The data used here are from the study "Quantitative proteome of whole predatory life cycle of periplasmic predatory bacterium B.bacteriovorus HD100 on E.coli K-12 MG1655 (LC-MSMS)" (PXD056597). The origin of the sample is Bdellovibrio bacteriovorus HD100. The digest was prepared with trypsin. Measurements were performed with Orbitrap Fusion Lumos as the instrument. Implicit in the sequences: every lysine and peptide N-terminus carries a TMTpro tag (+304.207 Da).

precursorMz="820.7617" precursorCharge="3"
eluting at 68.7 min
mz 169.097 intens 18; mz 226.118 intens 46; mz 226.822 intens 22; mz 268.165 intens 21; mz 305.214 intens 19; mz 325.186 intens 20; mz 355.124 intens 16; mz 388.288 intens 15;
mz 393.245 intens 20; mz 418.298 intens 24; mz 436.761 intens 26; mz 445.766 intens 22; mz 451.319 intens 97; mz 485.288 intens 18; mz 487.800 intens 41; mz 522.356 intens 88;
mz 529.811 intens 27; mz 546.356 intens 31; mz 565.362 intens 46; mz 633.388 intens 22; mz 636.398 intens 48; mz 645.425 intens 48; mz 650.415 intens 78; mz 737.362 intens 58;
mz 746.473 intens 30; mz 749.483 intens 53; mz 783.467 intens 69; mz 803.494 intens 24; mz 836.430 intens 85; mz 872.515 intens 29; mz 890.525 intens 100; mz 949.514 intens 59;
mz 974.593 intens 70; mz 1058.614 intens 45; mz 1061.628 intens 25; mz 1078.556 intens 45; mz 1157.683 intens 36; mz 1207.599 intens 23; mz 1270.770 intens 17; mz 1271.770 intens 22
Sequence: ESTDVLEEQDQVFANK [confident, 99%]
Theoretical neutral mass: 2459.2677 Da
Precursor error: -1.8 ppm
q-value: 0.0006
Source protein: Cell wall-binding protein associated metalloendopeptidase (Bd0398, Q6MQR2)
Position in protein: 134-149
Observed mass: 2459.263 Da
Peaks accounted for:
mz 169.097 intens 18 "n/a"; mz 226.118 intens 46 "n/a"; mz 226.822 intens 22 "n/a"; mz 268.165 intens 21 "n/a"; mz 305.214 intens 19 "intact tag"; mz 325.186 intens 20 "n/a"; mz 355.124 intens 16 "n/a"; mz 388.288 intens 15 "n/a";
mz 393.245 intens 20 "n/a"; mz 418.298 intens 24 "n/a"; mz 436.761 intens 26 "n/a"; mz 445.766 intens 22 "n/a"; mz 451.319 intens 97 "y1"; mz 485.288 intens 18 "n/a"; mz 487.800 intens 41 "n/a"; mz 522.356 intens 88 "n/a";
mz 529.811 intens 27 "n/a"; mz 546.356 intens 31 "n/a"; mz 565.362 intens 46 "y2"; mz 633.388 intens 22 "n/a"; mz 636.398 intens 48 "y3"; mz 645.425 intens 48 "n/a"; mz 650.415 intens 78 "n/a"; mz 737.362 intens 58 "b4";
mz 746.473 intens 30 "n/a"; mz 749.483 intens 53 "n/a"; mz 783.467 intens 69 "y4"; mz 803.494 intens 24 "n/a"; mz 836.430 intens 85 "b5"; mz 872.515 intens 29 "n/a"; mz 890.525 intens 100 "n/a"; mz 949.514 intens 59 "b6";
mz 974.593 intens 70 "n/a"; mz 1058.614 intens 45 "n/a"; mz 1061.628 intens 25 "n/a"; mz 1078.556 intens 45 "b7"; mz 1157.683 intens 36 "n/a"; mz 1207.599 intens 23 "b8"; mz 1270.770 intens 17 "n/a"; mz 1271.770 intens 22 "n/a"
Likely co-fragmented peptide: IQVTGSPAVLQSPQVQAK, charge 3, m/z 820.49; its peaks: y2 (522.356); b2 (546.356); b3 (645.425); y3 (650.415); b4 (746.473); y4 (749.483); b5 (803.494); b6 (890.525); y6 (974.593); b8 (1058.614); y7 (1061.628); b9 (1157.683); b10 (1270.770)